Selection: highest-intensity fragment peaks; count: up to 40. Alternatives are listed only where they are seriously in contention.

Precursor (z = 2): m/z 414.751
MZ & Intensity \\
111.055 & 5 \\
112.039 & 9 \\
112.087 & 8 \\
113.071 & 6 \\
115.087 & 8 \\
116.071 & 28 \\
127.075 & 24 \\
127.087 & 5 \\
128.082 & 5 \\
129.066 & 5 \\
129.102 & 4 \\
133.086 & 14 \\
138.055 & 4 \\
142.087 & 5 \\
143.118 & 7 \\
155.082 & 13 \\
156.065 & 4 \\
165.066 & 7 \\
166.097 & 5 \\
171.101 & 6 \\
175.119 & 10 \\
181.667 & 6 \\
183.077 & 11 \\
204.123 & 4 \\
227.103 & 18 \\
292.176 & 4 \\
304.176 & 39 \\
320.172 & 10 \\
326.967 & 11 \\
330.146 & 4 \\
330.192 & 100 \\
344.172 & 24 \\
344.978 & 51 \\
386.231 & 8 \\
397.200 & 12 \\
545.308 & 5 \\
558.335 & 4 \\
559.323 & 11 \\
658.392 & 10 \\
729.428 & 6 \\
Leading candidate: VAVAELAR
Match confidence: 90%
Also possible: none
Modified residues: none; Formula: C36H65N11O11; Monoisotopic mass: 827.4865 Da; Explained intensity: 10%; Backbone bonds with an ion: 4 of 7; Organism: Mycobacterium tuberculosis; Precursor neutral mass: 827.487 Da; Residues whose order the peaks leave open: A4-A7
Matched peaks: [(559.323, "y5"), (175.119, "y1"), (658.392, "y6"), (112.087, "imm(R-17)"), (143.118, "a2"), (729.428, "y7")]

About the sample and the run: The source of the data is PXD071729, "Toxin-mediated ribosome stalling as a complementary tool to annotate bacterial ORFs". The sample was taken from Mycobacterium tuberculosis H37Rv. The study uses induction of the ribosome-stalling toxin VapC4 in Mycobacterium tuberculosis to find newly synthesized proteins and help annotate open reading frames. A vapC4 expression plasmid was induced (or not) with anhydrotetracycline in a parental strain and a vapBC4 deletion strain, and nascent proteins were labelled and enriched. The protease used was trypsin. Source instrument: Orbitrap Eclipse.